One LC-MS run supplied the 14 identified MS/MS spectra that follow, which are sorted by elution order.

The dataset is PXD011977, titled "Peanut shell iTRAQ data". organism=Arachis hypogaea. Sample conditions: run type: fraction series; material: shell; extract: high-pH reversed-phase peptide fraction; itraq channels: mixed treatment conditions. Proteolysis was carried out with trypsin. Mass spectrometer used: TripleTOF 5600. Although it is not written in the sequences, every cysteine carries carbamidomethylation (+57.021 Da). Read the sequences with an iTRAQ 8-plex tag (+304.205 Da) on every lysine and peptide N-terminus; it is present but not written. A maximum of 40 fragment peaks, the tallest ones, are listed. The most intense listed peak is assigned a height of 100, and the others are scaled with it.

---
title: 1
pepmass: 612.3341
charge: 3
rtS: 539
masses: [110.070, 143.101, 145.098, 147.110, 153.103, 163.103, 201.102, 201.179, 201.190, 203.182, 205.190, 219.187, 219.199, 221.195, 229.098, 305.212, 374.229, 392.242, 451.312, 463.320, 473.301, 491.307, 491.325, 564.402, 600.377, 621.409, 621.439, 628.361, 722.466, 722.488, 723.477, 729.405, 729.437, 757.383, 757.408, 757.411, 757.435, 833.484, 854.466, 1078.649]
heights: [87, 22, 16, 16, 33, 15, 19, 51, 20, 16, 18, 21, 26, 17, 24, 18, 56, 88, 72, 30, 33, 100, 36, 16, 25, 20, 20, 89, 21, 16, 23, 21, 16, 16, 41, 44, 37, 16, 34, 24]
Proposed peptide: SVHEPMQTGLK
Estimated probability: 99%
Mods: only the fixed ones
Mass error: -23.3 ppm
Intensity explained: 60%
Cleavages seen: 9 of 10
Neutral mass: 1833.980 Da
Order taken from the database: M6-Q7
Labelled peaks:
m/z 110.070: immonium H
m/z 201.102: int(PM-CO)
m/z 229.098: int(PM)
m/z 305.212: intact tag
m/z 392.242: b1
m/z 451.312: y1
m/z 463.320: a2
m/z 473.301: b2-H2O
m/z 491.307: b2
m/z 564.402: y2
m/z 600.377: a3
m/z 621.409: y3
m/z 628.361: b3
m/z 722.466: y4
m/z 729.405: a4
m/z 757.411: b4
m/z 833.484: y5-NH3
m/z 854.466: b5
m/z 1078.649: y7

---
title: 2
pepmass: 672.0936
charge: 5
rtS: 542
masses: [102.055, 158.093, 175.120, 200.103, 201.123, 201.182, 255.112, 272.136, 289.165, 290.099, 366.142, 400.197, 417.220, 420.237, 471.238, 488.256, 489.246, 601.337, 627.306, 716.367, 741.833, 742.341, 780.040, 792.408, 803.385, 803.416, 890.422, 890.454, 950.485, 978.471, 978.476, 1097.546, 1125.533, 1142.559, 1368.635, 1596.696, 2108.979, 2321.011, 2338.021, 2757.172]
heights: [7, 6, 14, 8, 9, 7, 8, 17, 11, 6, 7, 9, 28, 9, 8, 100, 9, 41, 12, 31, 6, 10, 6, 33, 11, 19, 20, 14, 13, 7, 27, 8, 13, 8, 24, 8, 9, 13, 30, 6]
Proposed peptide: DRTDGEFQDNNLRENNDESSDIAQNR
Estimated probability: 99%
Mods: only the fixed ones
Mass error: -26.4 ppm
Intensity explained: 85%
Cleavages seen: 18 of 25
Neutral mass: 3355.432 Da
Order taken from the database: R2-D4, G5-E6, L12-N15, N16-D17
Labelled peaks:
m/z 102.055: immonium E
m/z 158.093: y1-NH3
m/z 175.120: y1
m/z 200.103: int(AQ)
m/z 272.136: y2-NH3
m/z 289.165: y2
m/z 290.099: int(SSD)
m/z 400.197: y3-NH3
m/z 417.220: y3
m/z 420.237: b1
m/z 471.238: y4-NH3
m/z 488.256: y4
m/z 601.337: y5
m/z 627.306: b8 2+
m/z 716.367: y6
m/z 741.833: b10 2+
m/z 742.341: b10 2+ isotope
m/z 780.040: b17 3+
m/z 792.408: b4
m/z 803.385: y7
m/z 890.422: y8
m/z 950.485: a6
m/z 978.476: b6
m/z 1097.546: a7
m/z 1125.533: b7
m/z 1368.635: b9
m/z 1596.696: b11
m/z 2108.979: b15
m/z 2321.011: b17-NH3
m/z 2338.021: b17

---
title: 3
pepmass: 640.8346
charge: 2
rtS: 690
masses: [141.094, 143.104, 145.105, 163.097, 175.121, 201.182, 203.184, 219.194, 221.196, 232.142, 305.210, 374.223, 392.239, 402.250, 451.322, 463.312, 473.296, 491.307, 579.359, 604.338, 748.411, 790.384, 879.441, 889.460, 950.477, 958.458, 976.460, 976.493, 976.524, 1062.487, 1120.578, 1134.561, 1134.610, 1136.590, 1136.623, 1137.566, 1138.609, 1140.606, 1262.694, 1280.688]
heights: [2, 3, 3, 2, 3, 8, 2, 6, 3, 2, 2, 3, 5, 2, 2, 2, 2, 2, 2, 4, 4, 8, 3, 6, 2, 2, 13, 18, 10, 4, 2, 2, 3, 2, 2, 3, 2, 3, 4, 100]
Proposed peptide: SVGEAMAVGR
Estimated probability: 99%
Mods: only the fixed ones
Mass error: -24.6 ppm
Intensity explained: 58%
Cleavages seen: 8 of 9
Neutral mass: 1279.655 Da
Order taken from the database: G3-E4
Labelled peaks:
m/z 175.121: y1
m/z 232.142: y2
m/z 305.210: intact tag
m/z 392.239: b1
m/z 402.250: y4
m/z 463.312: a2
m/z 473.296: b2-H2O
m/z 491.307: b2
m/z 604.338: y6
m/z 748.411: b5
m/z 790.384: y8
m/z 879.441: b6
m/z 889.460: y9
m/z 950.477: b7
m/z 1280.688: prec

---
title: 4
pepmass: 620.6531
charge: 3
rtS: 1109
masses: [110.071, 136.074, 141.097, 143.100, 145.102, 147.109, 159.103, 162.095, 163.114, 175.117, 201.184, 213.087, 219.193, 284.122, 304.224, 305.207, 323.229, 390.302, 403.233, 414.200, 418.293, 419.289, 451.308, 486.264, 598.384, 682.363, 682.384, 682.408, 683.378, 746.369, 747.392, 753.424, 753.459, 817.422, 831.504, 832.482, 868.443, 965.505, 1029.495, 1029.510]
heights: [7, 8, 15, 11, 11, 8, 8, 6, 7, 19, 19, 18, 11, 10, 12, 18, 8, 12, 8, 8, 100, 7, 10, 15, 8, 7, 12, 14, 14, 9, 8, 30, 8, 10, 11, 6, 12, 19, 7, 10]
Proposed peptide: LPTTNPDAPVM(ox)LDR
Estimated probability: 90%
Mods: oxidation on M11
Mass error: -21.0 ppm
Intensity explained: 59%
Cleavages seen: 6 of 13
Neutral mass: 1858.937 Da
Order taken from the database: P2-N5, P6-D7, P9-M11, L12-D13
Labelled peaks:
m/z 175.117: y1
m/z 284.122: int(PDA)
m/z 305.207: intact tag
m/z 390.302: a1
m/z 403.233: y3
m/z 414.200: int(PTTN)
m/z 418.293: b1
m/z 419.289: b1 isotope
m/z 486.264: y4-CH4SO
m/z 598.384: b3-H2O
m/z 682.384: y6-CH4SO
m/z 746.369: y6
m/z 753.424: y7-CH4SO
m/z 817.422: y7
m/z 831.504: b5
m/z 868.443: y8-CH4SO
m/z 965.505: y9-CH4SO
m/z 1029.510: y9

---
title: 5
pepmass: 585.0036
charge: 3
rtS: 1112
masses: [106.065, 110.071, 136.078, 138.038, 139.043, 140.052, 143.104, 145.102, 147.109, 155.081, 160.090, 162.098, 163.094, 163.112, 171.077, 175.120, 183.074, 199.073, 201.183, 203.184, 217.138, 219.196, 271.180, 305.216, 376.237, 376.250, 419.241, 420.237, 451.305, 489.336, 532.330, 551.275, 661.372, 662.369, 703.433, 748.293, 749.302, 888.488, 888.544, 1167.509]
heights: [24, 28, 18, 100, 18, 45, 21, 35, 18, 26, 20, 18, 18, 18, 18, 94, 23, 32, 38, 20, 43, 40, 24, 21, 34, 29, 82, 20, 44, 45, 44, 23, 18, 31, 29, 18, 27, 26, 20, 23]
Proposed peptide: ALVDANLTAEK
Estimated probability: 90%
Mods: only the fixed ones
Mass error: -20.1 ppm
Intensity explained: 15%
Cleavages seen: 5 of 10
Neutral mass: 1751.989 Da
Order taken from the database: V3-D4, A5-N6, L7-E10
Labelled peaks:
m/z 305.216: intact tag
m/z 376.250: b1
m/z 451.305: y1
m/z 489.336: b2
m/z 703.433: b4
m/z 888.488: b6

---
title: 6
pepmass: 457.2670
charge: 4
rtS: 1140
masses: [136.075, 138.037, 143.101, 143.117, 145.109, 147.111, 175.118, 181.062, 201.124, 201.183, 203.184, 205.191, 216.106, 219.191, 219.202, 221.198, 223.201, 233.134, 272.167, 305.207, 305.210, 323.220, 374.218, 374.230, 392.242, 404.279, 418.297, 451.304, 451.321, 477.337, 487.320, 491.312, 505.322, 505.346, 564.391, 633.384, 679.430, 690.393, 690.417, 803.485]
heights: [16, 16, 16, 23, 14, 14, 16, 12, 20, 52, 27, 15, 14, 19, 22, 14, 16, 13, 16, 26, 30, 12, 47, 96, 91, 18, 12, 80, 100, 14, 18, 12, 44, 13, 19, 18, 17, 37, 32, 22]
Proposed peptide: SLQGINTEDLK
Estimated probability: 99%
Mods: only the fixed ones
Mass error: -1.0 ppm
Intensity explained: 36%
Cleavages seen: 8 of 10
Neutral mass: 1825.039 Da
Order taken from the database: N6-E8
Labelled peaks:
m/z 305.210: intact tag
m/z 392.242: b1
m/z 451.321: y1
m/z 477.337: a2
m/z 487.320: b2-H2O
m/z 505.322: b2
m/z 564.391: y2
m/z 633.384: b3
m/z 679.430: y3
m/z 690.417: b4
m/z 803.485: b5

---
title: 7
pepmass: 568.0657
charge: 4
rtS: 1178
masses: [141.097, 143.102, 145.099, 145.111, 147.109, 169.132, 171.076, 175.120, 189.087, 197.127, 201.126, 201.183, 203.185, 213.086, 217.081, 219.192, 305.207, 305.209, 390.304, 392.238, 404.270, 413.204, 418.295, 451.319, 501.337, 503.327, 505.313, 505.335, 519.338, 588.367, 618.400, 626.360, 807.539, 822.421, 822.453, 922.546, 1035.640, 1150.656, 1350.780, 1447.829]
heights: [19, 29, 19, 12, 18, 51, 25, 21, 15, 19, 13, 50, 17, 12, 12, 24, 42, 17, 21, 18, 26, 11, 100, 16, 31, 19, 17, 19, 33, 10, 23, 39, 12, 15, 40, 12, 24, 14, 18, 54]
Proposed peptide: ITSTDPVTDIDVTKR
Estimated probability: 99%
Mods: only the fixed ones
Mass error: -19.8 ppm
Intensity explained: 64%
Cleavages seen: 10 of 14
Neutral mass: 2268.234 Da
Order taken from the database: S3-D5, V12-K14
Labelled peaks:
m/z 169.132: int(PV-CO)
m/z 171.076: int(TS-H2O)
m/z 175.120: y1
m/z 189.087: int(TS)
m/z 197.127: int(PV)
m/z 201.126: int(VT)
m/z 213.086: int(DP)
m/z 217.081: int(TD)
m/z 305.209: intact tag
m/z 390.304: a1
m/z 404.270: y4 2+
m/z 413.204: int(TDPV)
m/z 418.295: b1
m/z 501.337: b2-H2O
m/z 519.338: b2
m/z 588.367: b3-H2O
m/z 626.360: y8 2+
m/z 807.539: y4
m/z 822.453: b5
m/z 922.546: y5
m/z 1035.640: y6
m/z 1150.656: y7
m/z 1350.780: y9
m/z 1447.829: y10

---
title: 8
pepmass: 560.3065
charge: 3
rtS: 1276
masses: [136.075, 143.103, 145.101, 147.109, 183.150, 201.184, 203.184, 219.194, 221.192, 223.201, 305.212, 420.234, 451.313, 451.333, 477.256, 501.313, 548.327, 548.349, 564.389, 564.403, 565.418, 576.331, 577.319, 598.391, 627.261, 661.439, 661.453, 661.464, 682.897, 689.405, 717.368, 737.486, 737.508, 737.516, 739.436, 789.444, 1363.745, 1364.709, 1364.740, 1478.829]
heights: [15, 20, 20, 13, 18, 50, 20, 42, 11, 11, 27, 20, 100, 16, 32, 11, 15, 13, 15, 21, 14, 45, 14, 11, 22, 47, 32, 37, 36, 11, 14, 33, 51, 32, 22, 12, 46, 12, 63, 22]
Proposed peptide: DGVITTATDLNVR
Estimated probability: 90%
Mods: only the fixed ones
Mass error: -13.5 ppm
Intensity explained: 16%
Cleavages seen: 6 of 12
Neutral mass: 1677.898 Da
Order taken from the database: T5-A7, T8-D9, L10-R13
Labelled peaks:
m/z 305.212: intact tag
m/z 420.234: b1
m/z 477.256: b2
m/z 501.313: y4
m/z 548.327: a3
m/z 576.331: b3
m/z 689.405: b4
m/z 717.368: y6

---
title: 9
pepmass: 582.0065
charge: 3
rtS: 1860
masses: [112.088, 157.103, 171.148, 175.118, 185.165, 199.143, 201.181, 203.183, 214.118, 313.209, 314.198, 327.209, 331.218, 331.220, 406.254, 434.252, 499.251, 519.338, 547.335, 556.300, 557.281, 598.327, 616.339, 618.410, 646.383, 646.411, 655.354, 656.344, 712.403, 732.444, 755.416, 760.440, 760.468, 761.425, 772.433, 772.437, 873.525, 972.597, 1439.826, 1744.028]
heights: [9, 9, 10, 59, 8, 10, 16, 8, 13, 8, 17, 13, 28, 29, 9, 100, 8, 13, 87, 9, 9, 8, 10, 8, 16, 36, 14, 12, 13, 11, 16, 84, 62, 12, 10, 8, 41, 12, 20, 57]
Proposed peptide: ELVNLVVVAGDRR
Estimated probability: 99%
Mods: only the fixed ones
Mass error: -19.1 ppm
Intensity explained: 74%
Cleavages seen: 8 of 12
Neutral mass: 1742.998 Da
Order taken from the database: V7-D11
Labelled peaks:
m/z 112.088: immonium R-NH3
m/z 171.148: int(VV-CO)
m/z 175.118: y1
m/z 199.143: int(VV)
m/z 214.118: int(VN)
m/z 313.209: y2-H2O
m/z 314.198: y2-NH3
m/z 331.220: y2
m/z 406.254: a1
m/z 434.252: b1
m/z 519.338: a2
m/z 547.335: b2
m/z 556.300: y5-H2O
m/z 557.281: y5-NH3
m/z 618.410: a3
m/z 646.411: b3
m/z 655.354: y6-H2O
m/z 656.344: y6-NH3
m/z 732.444: a4
m/z 755.416: y7-NH3
m/z 760.440: b4
m/z 772.437: y7
m/z 873.525: b5
m/z 972.597: b6
m/z 1744.028: prec

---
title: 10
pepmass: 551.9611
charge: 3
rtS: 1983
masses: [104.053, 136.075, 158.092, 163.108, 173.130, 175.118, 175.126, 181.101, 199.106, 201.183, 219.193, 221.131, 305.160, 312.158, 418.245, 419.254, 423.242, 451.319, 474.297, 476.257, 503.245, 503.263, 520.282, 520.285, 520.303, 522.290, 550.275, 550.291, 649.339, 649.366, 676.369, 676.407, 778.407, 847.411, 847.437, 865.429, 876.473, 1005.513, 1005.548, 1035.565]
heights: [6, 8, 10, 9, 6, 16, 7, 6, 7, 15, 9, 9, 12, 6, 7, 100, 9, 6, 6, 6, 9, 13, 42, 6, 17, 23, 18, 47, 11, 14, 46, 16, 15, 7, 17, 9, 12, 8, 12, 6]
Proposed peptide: NMVESLGVPTFR
Estimated probability: 99%
Mods: only the fixed ones
Mass error: -15.0 ppm
Intensity explained: 62%
Cleavages seen: 10 of 11
Neutral mass: 1652.861 Da
Order taken from the database: T10-F11
Labelled peaks:
m/z 104.053: immonium M
m/z 158.092: y1-NH3
m/z 175.118: y1
m/z 199.106: int(PT)
m/z 305.160: y2-NH3
m/z 419.254: b1
m/z 423.242: y3
m/z 503.263: y9 2+
m/z 520.285: y4
m/z 522.290: a2
m/z 550.291: b2
m/z 649.366: b3
m/z 676.369: y6
m/z 778.407: b4
m/z 847.437: b5-H2O
m/z 865.429: b5
m/z 876.473: y8
m/z 1005.548: y9
m/z 1035.565: b7

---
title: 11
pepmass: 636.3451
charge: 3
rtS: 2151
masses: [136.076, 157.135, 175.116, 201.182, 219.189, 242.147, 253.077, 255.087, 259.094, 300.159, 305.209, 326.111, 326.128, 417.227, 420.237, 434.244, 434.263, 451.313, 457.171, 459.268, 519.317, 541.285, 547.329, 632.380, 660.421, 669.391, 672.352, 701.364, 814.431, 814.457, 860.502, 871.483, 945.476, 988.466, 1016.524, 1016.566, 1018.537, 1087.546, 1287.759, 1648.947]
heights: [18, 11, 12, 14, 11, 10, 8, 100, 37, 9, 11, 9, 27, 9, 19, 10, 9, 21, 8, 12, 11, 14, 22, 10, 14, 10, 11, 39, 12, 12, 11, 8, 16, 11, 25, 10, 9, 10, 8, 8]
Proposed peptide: ELITQFTTSMK
Estimated probability: 99%
Mods: only the fixed ones
Mass error: -29.4 ppm
Intensity explained: 18%
Cleavages seen: 7 of 10
Neutral mass: 1906.013 Da
Order taken from the database: T4-Q5, S9-M10
Labelled peaks:
m/z 305.209: intact tag
m/z 434.263: b1
m/z 451.313: y1
m/z 547.329: b2
m/z 660.421: b3
m/z 669.391: y3
m/z 672.352: y9-NH3 2+
m/z 871.483: y5
m/z 1018.537: y6

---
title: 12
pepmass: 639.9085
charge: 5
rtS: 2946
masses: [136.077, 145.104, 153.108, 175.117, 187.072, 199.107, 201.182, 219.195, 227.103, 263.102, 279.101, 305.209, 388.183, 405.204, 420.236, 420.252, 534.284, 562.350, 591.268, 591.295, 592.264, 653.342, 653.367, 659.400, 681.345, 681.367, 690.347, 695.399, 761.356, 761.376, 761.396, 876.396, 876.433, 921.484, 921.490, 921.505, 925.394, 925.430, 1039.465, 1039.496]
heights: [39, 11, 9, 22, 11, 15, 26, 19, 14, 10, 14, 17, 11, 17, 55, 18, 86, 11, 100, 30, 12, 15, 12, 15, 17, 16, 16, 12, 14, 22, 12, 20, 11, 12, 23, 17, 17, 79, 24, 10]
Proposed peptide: DNFEDLPEKFDVVYDAVGETER
Estimated probability: 99%
Mods: only the fixed ones
Mass error: -25.3 ppm
Intensity explained: 72%
Cleavages seen: 11 of 21
Neutral mass: 3194.506 Da
Order taken from the database: E4-D5, L6-V13, G18-E19, T20-E21
Labelled peaks:
m/z 136.077: immonium Y
m/z 175.117: y1
m/z 187.072: int(DA)
m/z 199.107: int(PE-CO)
m/z 227.103: int(PE)
m/z 263.102: int(FD)
m/z 305.209: intact tag
m/z 388.183: y3-NH3
m/z 405.204: y3
m/z 420.236: b1
m/z 534.284: b2
m/z 562.350: int(EK)
m/z 591.268: y5
m/z 592.264: y5 isotope
m/z 653.367: a3
m/z 659.400: int(PEK)
m/z 681.345: b3
m/z 690.347: y6
m/z 695.399: int(KFD)
m/z 761.376: y7
m/z 876.396: y8
m/z 921.490: int(PEKFD)
m/z 925.430: b5
m/z 1039.465: y9

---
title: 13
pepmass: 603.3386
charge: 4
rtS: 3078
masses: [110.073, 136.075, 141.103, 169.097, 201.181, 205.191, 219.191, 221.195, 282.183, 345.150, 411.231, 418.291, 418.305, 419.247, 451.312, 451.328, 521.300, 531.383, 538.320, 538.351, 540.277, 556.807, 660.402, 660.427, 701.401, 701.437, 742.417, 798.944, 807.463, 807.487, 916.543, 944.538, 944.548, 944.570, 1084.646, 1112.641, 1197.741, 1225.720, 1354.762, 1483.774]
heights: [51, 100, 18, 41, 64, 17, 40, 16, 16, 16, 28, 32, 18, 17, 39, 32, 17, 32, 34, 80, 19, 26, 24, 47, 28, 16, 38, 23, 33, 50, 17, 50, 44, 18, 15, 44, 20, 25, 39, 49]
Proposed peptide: LIEFHPAIEELLYSK
Estimated probability: 99%
Mods: only the fixed ones
Mass error: -21.4 ppm
Intensity explained: 65%
Cleavages seen: 14 of 14
Neutral mass: 2409.325 Da
Order taken from the database: none
Labelled peaks:
m/z 110.073: immonium H
m/z 136.075: immonium Y
m/z 141.103: int(PA-CO)
m/z 169.097: int(PA)
m/z 282.183: int(PAI)
m/z 418.291: b1
m/z 451.312: y1
m/z 521.300: b6 2+
m/z 531.383: b2
m/z 538.351: y2
m/z 556.807: b7 2+
m/z 660.427: b3
m/z 701.401: y3
m/z 742.417: b10 2+
m/z 798.944: b11 2+
m/z 807.487: b4
m/z 916.543: a5
m/z 944.548: b5
m/z 1084.646: a7
m/z 1112.641: b7
m/z 1225.720: b8
m/z 1354.762: b9
m/z 1483.774: b10

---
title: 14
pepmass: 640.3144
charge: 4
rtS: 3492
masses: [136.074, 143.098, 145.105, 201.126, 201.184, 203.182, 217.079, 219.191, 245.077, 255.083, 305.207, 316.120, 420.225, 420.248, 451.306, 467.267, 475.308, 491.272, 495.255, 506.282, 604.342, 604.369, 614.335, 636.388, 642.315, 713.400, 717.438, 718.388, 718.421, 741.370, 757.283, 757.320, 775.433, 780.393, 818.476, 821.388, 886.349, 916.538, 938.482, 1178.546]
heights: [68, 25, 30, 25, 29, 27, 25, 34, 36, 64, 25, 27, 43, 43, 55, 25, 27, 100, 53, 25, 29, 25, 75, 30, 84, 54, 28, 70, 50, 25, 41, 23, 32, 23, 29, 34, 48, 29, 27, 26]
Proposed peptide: DAINVVLTSADVAVEGFCMSR
Estimated probability: 90%
Mods: only the fixed ones
Mass error: -21.0 ppm
Intensity explained: 23%
Cleavages seen: 7 of 20
Neutral mass: 2557.228 Da
Order taken from the database: L7-V14, G16-R21
Labelled peaks:
m/z 305.207: intact tag
m/z 420.248: b1
m/z 491.272: b2
m/z 604.369: b3
m/z 718.388: b4
m/z 757.320: y6
m/z 886.349: y7
m/z 916.538: b6